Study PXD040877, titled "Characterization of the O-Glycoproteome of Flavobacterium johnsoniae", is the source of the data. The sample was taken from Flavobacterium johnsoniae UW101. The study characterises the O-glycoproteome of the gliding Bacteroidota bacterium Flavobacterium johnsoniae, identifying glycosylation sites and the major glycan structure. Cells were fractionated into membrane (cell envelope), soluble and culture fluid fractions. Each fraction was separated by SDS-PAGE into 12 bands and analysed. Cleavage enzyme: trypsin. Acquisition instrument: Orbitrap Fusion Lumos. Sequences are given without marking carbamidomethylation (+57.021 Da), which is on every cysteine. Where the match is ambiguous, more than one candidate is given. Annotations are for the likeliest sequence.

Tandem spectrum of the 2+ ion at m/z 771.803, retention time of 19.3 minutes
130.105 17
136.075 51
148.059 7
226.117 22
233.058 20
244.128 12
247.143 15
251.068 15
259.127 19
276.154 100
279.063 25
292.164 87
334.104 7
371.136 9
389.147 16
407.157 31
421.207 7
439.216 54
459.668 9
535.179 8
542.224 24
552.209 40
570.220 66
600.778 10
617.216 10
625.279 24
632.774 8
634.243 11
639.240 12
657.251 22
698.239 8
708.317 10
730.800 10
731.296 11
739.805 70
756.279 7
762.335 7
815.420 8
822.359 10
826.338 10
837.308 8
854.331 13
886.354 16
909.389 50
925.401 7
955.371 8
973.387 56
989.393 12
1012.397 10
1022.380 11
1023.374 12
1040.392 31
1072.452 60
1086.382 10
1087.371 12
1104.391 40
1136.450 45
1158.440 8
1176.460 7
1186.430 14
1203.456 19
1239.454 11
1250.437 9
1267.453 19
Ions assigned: y(1) (148.059), y(2) (276.154), y(3) (439.216), y(5) (625.279), y(7) (886.354), y(8) (973.387), y(9) (1136.450), y(10) 2+ (632.774), b(2) (279.063), b(3) (407.157), b(4) (570.220), b(5) (657.251), b(7) 2+ (459.668), b(9) (1104.391), b(10) (1267.453), y(2)-NH3 (259.127), y(3)-H2O (421.207), y(6)-CH4SO (708.317), y(7)-CH4SO (822.359), y(8)-CH4SO (909.389), y(8)-H2O (955.371), y(9)-CH4SO (1072.452), y(10)-CH4SO 2+ (600.778), b(3)-H2O (389.147), b(4)-H2O (552.209), b(5)-H2O (639.240), b(7)-CH4SO (854.331), b(9)-CH4SO (1040.392), b(9)-H2O (1086.382), b(9)-NH3 (1087.371), b(10)-CH4SO (1203.456), b(10)-NH3 (1250.437), a(2) (251.068), a(4) (542.224), a(10) (1239.454), precursor-CH4SO 2+ (739.805), int. DK (244.128), int. KY (292.164), int. M[Oxidation]GE (334.104), immonium Y (136.075)
Ranked matches: {"M[Dioxidation]DKYSNM[Oxidation]GEYKE": "highly likely, 85%"}
Modified residues: dioxidation on M1 and oxidation on M7 | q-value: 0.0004 | Protein: Acetyl-coenzyme A carboxylase carboxyl transferase subunit alpha (accA, A5FNY7) | Position in protein: 306-317 | Protein's organism: Flavobacterium johnsoniae | Observed mass: 1541.591 Da